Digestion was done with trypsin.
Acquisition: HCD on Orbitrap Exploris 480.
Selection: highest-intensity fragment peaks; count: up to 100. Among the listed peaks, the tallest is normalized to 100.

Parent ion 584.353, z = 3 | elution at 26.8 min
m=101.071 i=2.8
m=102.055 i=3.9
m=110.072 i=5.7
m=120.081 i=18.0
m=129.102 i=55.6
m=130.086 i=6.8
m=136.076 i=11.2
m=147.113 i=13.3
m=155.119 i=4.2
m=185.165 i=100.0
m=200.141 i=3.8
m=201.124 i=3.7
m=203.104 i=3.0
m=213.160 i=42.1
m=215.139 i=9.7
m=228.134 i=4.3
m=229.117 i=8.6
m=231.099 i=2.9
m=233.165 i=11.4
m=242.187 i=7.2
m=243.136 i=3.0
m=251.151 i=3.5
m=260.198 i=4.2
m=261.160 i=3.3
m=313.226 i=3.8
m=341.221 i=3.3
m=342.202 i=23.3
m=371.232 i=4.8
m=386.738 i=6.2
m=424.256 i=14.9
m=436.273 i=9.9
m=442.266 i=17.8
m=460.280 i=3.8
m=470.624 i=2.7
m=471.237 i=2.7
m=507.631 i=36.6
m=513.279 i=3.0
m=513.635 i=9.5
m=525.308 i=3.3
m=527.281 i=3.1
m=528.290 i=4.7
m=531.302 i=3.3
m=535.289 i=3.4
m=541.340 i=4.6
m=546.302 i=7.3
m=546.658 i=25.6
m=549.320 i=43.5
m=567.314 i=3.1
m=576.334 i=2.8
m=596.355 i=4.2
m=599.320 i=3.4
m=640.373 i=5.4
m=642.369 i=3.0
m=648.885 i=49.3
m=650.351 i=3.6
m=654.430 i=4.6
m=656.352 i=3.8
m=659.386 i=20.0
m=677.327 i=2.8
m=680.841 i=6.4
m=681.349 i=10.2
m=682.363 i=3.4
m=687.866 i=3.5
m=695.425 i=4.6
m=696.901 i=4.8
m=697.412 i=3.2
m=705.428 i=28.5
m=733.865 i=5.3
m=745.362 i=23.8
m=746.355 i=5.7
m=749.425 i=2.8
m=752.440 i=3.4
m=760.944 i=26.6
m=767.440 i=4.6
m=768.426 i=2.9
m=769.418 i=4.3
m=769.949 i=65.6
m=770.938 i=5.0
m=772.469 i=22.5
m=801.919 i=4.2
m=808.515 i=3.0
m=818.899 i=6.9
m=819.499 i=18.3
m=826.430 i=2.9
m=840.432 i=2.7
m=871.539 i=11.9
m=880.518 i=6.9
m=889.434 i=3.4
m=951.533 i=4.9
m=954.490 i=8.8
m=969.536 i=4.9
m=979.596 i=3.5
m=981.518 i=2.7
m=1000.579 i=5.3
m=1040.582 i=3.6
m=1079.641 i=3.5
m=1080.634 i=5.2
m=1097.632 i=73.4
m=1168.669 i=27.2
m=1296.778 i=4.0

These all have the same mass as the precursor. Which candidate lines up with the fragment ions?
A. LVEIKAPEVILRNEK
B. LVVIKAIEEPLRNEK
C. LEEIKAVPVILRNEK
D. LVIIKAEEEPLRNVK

A - LVEIKAPEVILRNEK. b and y ions that find a matching peak: 18 for A, 6 for B, 11 for C and 4 for D.

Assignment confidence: almost certain, 99%
Peak labels: a2 = 185.165 | y9 = 1097.632 | y13 2+ = 769.949 | y1-H2O = 129.102 | y11 2+ = 648.885 | y9 2+ = 549.320 | b2 = 213.160 | y12 2+ = 705.428 | y10 = 1168.669 | y13-H2O 2+ = 760.944 | y14 3+ = 546.658 | b3 = 342.202 | y6 = 772.469 | y5 = 659.386 | int. EIKA = 442.266 | y1 = 147.113 | y7 = 871.539 | y7 2+ = 436.273 | int. EI-CO = 215.139 | y13 3+ = 513.635 | int. VE = 229.117 | y4 = 546.302 | int. IK = 242.187 | b8 = 880.518 | y1-NH3 = 130.086 | y6 2+ = 386.738 | y11-NH3 2+ = 640.373 | y8 = 1000.579 | int. EIK = 371.232 | y4-H2O = 528.290 | y11 = 1296.778 | Imm-E = 102.055 | int. KA = 200.141 | int. IKA = 313.226 | int. VE-CO = 201.124 | int. LRNE = 513.279 | int. EI = 243.136 | y12 3+ = 470.624